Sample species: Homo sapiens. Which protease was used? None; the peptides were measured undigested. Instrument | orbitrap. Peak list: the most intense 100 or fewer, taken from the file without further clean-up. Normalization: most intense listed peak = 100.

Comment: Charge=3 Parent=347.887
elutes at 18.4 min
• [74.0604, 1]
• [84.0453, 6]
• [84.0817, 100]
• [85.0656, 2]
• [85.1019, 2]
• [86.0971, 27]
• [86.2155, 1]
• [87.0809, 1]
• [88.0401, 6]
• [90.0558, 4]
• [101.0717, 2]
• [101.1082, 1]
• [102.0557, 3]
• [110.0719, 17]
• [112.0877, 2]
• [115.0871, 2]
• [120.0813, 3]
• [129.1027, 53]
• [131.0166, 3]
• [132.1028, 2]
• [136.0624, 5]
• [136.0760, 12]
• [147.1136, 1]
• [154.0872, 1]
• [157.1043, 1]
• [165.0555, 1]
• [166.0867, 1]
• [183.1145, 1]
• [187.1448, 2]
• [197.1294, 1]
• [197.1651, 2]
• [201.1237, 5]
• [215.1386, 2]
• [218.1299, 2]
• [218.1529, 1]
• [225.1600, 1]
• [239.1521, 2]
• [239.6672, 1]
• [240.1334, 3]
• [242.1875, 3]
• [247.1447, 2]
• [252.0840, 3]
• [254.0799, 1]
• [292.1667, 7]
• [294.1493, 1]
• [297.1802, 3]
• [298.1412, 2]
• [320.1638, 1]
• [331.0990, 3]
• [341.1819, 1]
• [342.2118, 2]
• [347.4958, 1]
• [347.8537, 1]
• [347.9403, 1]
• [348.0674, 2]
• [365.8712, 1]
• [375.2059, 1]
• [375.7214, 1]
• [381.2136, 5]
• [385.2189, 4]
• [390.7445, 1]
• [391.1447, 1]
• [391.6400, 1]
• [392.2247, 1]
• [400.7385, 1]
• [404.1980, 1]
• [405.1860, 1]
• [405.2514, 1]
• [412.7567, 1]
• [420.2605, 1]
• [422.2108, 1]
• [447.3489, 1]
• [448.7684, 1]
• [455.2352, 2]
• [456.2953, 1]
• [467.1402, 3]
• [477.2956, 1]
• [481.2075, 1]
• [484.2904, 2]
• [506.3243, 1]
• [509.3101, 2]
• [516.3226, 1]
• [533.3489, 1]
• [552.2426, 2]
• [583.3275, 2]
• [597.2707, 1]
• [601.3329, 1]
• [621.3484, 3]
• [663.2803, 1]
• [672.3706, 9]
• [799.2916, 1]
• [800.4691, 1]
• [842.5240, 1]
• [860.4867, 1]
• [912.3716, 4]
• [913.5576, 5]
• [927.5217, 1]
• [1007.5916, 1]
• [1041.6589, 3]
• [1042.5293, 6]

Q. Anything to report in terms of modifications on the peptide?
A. No.

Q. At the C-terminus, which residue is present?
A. Alanine, A.

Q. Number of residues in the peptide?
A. 8 amino acid residues.

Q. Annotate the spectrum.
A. y1 +A (90.0558), y2 +K (218.1529), y3 +Y (381.2136), y4 +K (509.3101), y5 +Y (672.3706), y6 +K (800.4691), y6^2 (400.7385), y7 +L (913.5576), b2 +KL (242.1875), b4 +KY (533.3489), b6^2 +KY (412.7567), y2-NH3 (201.1237), y6-NH3^2 (392.2247), y7-NH3^2 (448.7684), b2-NH3 (225.1600), b4-NH3 (516.3226), a1 (101.1082), precursor-NH3^3 (342.2118), internal LKY (405.2514), internal KYK (420.2605), internal KYKY (583.3275), imm K-NH3 (84.0817), imm L/I (86.0971), imm Y (136.0760)

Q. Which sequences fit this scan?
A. KLKYKYKA (confident, 99%)